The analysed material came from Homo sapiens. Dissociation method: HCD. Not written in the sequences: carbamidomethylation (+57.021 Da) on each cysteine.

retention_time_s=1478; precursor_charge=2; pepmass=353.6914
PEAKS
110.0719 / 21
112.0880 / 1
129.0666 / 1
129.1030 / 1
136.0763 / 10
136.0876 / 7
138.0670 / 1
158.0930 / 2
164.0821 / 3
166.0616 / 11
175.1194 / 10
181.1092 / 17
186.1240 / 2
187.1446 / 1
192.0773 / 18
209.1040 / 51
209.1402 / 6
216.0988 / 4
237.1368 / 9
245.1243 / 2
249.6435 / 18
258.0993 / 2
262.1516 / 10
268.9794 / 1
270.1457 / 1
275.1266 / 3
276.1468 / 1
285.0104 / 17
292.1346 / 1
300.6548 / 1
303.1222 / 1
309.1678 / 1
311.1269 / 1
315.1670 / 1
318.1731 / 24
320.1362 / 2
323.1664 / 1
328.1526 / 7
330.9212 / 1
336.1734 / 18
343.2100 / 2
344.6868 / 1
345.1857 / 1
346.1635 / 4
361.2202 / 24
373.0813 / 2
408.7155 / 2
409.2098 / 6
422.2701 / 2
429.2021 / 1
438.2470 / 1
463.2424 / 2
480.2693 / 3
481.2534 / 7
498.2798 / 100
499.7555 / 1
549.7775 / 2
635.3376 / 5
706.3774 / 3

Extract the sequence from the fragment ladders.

Precursor (2+) at m/z 353.6914: neutral mass 705.368 Da.

y ions: C-terminus first, starting mass water plus a proton (19.018):
y1 175.1194: +156.1016 = R
y2 262.1516: +87.0322 = S
y3 361.2202: +99.0686 = V
y4 498.2798: +137.0596 = H
y5 635.3376: +137.0578 = H
From the final y ion to the full peptide (MH+): 71.04 = A

We read the b series from the N-terminus, starting from a proton (1.007):
b2 209.1040: +208.0967 = possibly A + H
b3 346.1635: +137.0595 = H
What is left from the last b ion to MH+ less water: 342.20 = residues left unassigned

Peptide: AHHVSR | calculated mass: 705.367 Da.

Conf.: 98%
Fragment annotation: 110.0719 [immonium H], 112.0880 [immonium R-17], 158.0930 [y(1)-17], 175.1194 [y(1)], 181.1092 [a(2)], 209.1040 [b(2)], 209.1402 [int(HV-28)], 237.1368 [int(HV)], 245.1243 [y(2)-17], 249.6435 [y(4)(2+)], 262.1516 [y(2)], 275.1266 [int(HH)], 309.1678 [y(5)-18(2+)], 318.1731 [y(5)(2+)], 328.1526 [b(3)-18], 343.2100 [y(3)-18], 344.6868 [parent-18(2+)], 346.1635 [b(3)], 361.2202 [y(3)], 480.2693 [y(4)-18], 481.2534 [y(4)-17], 498.2798 [y(4)], 635.3376 [y(5)], 706.3774 [parent]